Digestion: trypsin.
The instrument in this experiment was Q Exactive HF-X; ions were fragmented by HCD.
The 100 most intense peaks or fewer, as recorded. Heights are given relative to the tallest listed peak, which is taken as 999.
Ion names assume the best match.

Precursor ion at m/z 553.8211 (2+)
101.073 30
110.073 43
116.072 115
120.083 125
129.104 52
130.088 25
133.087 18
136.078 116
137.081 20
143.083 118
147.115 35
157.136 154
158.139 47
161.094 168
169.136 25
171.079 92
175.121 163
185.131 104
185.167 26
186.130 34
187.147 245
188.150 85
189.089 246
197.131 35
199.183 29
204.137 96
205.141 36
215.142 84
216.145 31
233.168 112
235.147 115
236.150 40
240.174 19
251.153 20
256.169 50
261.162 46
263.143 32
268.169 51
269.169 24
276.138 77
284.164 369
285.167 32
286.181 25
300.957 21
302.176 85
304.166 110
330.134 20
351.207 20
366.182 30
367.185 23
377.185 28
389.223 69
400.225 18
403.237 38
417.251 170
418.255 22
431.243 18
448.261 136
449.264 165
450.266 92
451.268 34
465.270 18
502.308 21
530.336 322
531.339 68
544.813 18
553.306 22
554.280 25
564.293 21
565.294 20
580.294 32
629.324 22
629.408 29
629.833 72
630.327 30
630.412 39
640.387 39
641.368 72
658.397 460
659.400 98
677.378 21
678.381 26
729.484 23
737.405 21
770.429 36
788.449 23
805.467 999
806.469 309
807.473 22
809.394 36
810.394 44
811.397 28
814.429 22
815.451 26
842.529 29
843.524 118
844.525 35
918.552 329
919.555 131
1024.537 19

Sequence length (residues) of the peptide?
9 residues in total.

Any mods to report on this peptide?
Negative.

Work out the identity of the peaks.
y1+ +R 175.121, y2+ +E 304.166, y3+ +L 417.251, y4+ +L 530.336, y5+ +Q 658.397, y6+ +F 805.467, y6++ 403.237, y7+ +I 918.552, b2+ +ST 189.089, b3+ +I 302.176, y3-NH3+ 400.225, y5-H2O+ 640.387, y5-NH3+ 641.368, b2-H2O+ 171.079, b3-H2O+ 284.164, a2+ 161.094, precursor-H2O++ 544.813, TI-CO internal 187.147, TI-H2O internal 197.131, TI internal 215.142, IF-CO internal 233.168, IF internal 261.162, FQ internal 276.138, IFQ internal 389.223, IFQL internal 502.308, immonium Q 101.073, immonium F 120.083, TI-CO internal M+1 188.150, TI internal M+1 216.145, b3-H2O+ M+1 285.167, y3+ M+1 418.255, y4+ M+1 531.339, y5+ M+1 659.400, y6+ M+1 806.469, y6+ M+2 807.473, y7+ M+1 919.555

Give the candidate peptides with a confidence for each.
* STIFQLLER	very high

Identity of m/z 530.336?
The peak at m/z 530.336 is y4+: the last 4 residues (LLER), charge 1+.

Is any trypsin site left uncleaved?
No, none.